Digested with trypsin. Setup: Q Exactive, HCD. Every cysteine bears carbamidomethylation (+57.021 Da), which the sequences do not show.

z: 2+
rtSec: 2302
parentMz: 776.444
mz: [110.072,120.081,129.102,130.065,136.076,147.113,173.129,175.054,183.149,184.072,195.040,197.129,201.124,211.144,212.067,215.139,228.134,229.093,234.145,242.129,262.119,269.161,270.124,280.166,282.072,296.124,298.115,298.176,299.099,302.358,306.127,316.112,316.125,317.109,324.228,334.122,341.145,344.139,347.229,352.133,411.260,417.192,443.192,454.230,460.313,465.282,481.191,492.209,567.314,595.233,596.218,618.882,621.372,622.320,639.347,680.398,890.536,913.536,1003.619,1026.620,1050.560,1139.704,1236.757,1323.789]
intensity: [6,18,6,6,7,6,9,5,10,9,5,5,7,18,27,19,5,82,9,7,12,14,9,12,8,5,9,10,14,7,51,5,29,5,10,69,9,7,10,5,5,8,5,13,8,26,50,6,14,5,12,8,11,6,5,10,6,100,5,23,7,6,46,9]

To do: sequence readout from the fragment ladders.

The neutral mass calculated from the precursor m/z 776.444 and charge 2+ is 1550.873 Da.

The y series is read from the C-terminus and starts from water plus a proton (19.018):
y1 147.113: +128.095 = K
y2 234.145: +87.032 = S
y3 347.229: +113.084 = L/I
y4 460.313: +113.084 = L/I
y(n) 913.536: +453.223 = unidentified residues
y(n) 1026.620: +113.084 = L/I
y(n) 1139.704: +113.084 = L/I
y(n) 1236.757: +97.053 = P
y(n) 1323.789: +87.032 = S
From the last y ion to the whole peptide (MH+): 228.09 = maybe D + L/I, or E + V, or M + P, or N + N; order not shown

Reading from the N-terminal end, the b series starts at a proton (1.007):
b2 229.093: +228.086 = maybe M + P, or N + N; order not shown
b3 316.125: +87.032 = S
b(n) 639.347: +323.222 = unidentified residues

Result: [228.086]SPLL[453.223]LLSK, incomplete where a mass is shown. Any L could be I.

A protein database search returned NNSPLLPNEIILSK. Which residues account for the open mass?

NN accounts for the 228.086 gap (calc. 228.086).
PNEI accounts for the 453.223 gap (calc. 453.222).
The peptide's calculated mass is 1550.867 Da.

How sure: very strong, 99%
Annotated peaks: y1-18 (129.102) | y1 (147.113) | int LS-28 (173.129) | int PL-28 (183.149) | int LS (201.124) | int PL (211.144) | b2-17 (212.067) | b2 (229.093) | y2 (234.145) | int SPL-18 (280.166) | b3-18 (298.115) | int SPL (298.176) | b3-17 (299.099) | b3 (316.125) | int PLL (324.228) | int PNE (341.145) | y3 (347.229) | int SPLL (411.260) | int LPNE (454.230) | y4 (460.313) | int PNEII (567.314) | y11^2 (618.882) | b6-17 (622.320) | b6 (639.347) | int PNEIIL (680.398) | y8 (913.536) | y9 (1026.620) | y10 (1139.704) | y11 (1236.757) | y12 (1323.789)